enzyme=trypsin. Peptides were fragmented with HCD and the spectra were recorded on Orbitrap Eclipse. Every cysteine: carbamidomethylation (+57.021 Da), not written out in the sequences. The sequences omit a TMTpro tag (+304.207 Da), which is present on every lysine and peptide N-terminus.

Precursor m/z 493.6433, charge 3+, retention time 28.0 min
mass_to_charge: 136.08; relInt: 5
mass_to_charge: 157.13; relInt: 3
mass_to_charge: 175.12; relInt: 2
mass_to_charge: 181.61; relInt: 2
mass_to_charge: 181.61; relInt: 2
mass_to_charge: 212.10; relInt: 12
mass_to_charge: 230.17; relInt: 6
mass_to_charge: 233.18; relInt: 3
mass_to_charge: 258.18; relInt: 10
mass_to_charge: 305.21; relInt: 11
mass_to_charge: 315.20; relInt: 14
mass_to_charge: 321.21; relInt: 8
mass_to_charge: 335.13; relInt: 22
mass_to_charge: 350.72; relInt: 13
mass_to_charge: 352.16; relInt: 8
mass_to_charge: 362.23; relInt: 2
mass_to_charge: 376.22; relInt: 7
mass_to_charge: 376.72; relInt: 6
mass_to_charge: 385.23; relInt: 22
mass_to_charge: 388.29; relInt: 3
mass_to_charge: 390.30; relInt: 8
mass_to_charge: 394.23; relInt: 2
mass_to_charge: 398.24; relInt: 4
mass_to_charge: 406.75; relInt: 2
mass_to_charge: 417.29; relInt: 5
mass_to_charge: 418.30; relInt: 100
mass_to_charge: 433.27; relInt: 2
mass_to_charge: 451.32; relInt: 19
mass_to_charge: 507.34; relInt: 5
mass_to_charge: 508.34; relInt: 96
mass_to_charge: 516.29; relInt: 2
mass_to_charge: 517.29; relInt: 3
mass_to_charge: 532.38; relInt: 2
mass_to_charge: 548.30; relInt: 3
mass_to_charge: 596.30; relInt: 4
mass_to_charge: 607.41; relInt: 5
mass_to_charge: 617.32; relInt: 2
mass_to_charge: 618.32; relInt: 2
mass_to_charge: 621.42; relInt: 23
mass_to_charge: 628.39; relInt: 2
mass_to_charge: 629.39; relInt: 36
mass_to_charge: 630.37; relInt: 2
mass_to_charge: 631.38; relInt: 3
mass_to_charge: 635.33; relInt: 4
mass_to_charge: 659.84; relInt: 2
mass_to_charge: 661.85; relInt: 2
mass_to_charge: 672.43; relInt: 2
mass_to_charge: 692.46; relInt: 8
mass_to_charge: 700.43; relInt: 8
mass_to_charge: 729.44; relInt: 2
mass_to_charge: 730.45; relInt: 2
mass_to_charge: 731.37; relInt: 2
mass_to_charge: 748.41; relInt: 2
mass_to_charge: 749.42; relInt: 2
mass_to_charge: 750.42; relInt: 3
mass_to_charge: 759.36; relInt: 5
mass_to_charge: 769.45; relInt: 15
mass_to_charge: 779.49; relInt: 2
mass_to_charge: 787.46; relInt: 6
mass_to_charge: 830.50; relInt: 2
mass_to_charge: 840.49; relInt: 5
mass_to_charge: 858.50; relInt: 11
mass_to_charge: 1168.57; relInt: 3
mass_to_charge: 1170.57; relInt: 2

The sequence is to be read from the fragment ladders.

The precursor is at m/z 493.6433, its charge is 3+, and its neutral mass is 1477.908 Da.

y ladder (C-terminus first), start = water + proton (19.018):
y1 451.32: +432.30 = K(+304.21)
y2 508.34: +57.02 = G
y3 621.42: +113.08 = L/I
y4 692.46: +71.04 = A
y5 779.49: +87.03 = S
Step from the last y ion to MH+: 699.43 = an unresolved gap

b series (read from the N-terminus; start 1.007, a proton):
b1 418.30: +417.29 = L/I with the terminal +304.21
b3 629.39: +211.09 = maybe N + P; order not shown
b4 700.43: +71.04 = A
b5 787.46: +87.03 = S
b6 858.50: +71.04 = A
MH+ less water exceeds the last b ion by 602.40, corresponding to an unresolved gap

Result: L(211.09 Da)ASALGK, incomplete where a mass is shown. L is written for L/I.

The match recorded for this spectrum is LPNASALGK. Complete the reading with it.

211.09 Da is PN, whose residues add up to 211.096.
Its calculated mass is 1477.911 Da, and the precursor gives 1477.908.

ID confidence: 0.99
Ion assignments:
- b1, 418.30
- y2, 508.34
- b3, 629.39
- y3, 621.42
- y1, 451.32
- b5-H2O, 769.45
- int. PN, 212.10
- cleaved tag, 305.21
- b6, 858.50
- a1, 390.30
- b4, 700.43
- y4, 692.46
- b5, 787.46
- b6-H2O, 840.49
- a6, 830.50
- a4, 672.43
- y5, 779.49